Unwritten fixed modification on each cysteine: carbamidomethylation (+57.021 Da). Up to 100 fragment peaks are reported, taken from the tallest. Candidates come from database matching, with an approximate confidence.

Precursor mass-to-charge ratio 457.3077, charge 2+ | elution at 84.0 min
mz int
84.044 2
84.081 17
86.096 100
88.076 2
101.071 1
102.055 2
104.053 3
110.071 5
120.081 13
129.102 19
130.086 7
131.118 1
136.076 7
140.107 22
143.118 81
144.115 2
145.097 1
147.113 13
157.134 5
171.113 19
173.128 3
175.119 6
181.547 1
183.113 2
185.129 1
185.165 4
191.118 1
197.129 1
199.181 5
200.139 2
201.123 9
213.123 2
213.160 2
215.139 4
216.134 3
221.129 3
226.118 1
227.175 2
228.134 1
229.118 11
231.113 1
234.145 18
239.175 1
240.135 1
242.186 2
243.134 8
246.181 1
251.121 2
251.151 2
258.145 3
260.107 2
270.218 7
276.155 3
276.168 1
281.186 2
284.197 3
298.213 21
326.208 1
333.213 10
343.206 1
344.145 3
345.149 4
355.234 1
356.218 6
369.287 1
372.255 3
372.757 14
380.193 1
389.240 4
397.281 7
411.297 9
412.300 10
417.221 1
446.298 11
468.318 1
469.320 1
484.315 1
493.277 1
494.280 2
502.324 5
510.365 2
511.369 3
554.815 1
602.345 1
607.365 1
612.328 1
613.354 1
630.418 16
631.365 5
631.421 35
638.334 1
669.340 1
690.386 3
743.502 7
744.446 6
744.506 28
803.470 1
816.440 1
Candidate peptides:
1) GLIK(prop)LVSK [90%]
Modified residues: propionylation on K4; Monoisotopic mass: 912.6008 Da; Matched intensity: 58%; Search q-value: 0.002; From protein: Small ribosomal subunit protein eS25 (RPS25, P62851); Residues: 95-102; Order not fixed by the main ion series: G1-L2
Assigned peaks:
147.113 y1
234.145 y2
333.213 y3
446.298 y4
630.418 y5
743.502 y6
372.255 y6^2+
171.113 b2
284.197 b3
468.318 b4
129.102 y1-H2O
130.086 y1-NH3
216.134 y2-H2O
215.139 y4-NH3^2+
143.118 a2
185.165 int(LV-CO)
199.181 int(LI-CO)
213.160 int(LV)
227.175 int(LI)
270.218 int(IK(prop)-CO)
298.213 int(IK(prop))
397.281 int(K(prop)LV)
411.297 int(LIK(prop))
484.315 int(K(prop)LVS)
510.365 int(IK(prop)LV)
84.081 imm. K-NH3
86.096 imm. L/I

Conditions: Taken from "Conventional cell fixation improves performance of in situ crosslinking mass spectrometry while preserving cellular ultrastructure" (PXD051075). Species in the dataset: Escherichia coli and Homo sapiens. Experimental condition: strain: A549; material: cells; treatment: no fixation; dose: 1 mM labeling reagent; time: 30 min labeling; medium: Ham's F-12K with 10% FBS. Digest: trypsin. Fragment spectra were generated by HCD and measured on Orbitrap Eclipse.